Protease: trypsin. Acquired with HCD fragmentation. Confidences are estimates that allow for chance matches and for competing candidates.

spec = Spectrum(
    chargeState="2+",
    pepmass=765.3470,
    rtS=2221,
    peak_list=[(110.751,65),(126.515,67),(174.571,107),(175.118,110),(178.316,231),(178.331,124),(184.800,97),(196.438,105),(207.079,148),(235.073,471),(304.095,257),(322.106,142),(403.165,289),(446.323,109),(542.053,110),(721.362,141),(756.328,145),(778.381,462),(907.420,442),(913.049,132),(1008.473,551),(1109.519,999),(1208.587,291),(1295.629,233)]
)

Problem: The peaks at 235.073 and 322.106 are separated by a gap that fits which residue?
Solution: The difference is 87.033, which corresponds to serine (S), residue mass 87.032.

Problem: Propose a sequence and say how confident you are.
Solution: M[Oxidation]SSVTTEGGNFVER (confident, 99%)

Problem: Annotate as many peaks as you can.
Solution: y1 (175.12); a2 (207.08); b2 (235.07); b3-H2O (304.10); b3 (322.11); b4-H2O (403.17); y6 (721.36); y7 (778.38); y8 (907.42); y9 (1008.47); y10 (1109.52); y11 (1208.59); y12 (1295.63)